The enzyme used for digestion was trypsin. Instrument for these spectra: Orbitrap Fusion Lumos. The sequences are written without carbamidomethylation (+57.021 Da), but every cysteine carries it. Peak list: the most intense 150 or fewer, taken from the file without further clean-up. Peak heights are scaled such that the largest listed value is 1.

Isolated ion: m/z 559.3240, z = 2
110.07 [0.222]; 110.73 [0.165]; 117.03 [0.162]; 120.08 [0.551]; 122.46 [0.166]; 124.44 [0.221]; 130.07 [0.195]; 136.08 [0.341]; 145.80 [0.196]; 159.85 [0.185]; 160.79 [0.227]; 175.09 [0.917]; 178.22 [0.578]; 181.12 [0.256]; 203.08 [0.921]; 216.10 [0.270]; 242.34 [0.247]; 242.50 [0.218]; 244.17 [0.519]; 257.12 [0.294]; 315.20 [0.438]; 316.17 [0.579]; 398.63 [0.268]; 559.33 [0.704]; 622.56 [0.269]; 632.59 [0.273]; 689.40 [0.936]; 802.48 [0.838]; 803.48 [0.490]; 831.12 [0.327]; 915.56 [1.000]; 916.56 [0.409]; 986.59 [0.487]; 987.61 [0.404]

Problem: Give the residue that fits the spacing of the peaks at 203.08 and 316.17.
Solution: Taking the difference yields 113.09, in agreement with leucine or isoleucine (L/I), residue mass 113.08.

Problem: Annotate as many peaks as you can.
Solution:
y2 +PK 244.17
y3 +A 315.20
y6 +NIF 689.40
y7 +L 802.48
y8 +L 915.56
y9 +A 986.59
b2 +MA 203.08
b3 +L 316.17
a2 175.09
immonium F 120.08
y8 isotope 916.56

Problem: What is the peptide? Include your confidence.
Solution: MALLNIFAPK
Probability correct: 0.99

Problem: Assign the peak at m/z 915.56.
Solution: At m/z 915.56: y8, corresponding to the last 8 residues (LLNIFAPK), charge 1+.

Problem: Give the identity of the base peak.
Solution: That's y8 at m/z 915.56, in other words the last 8 residues (LLNIFAPK), charge 1+.

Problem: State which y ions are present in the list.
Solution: y2, y3, y6, y7, y8 and y9.

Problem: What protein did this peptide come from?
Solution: Probable E3 ubiquitin-protein ligase HECTD4 (HECTD4, Q9Y4D8), residues 2450 to 2459.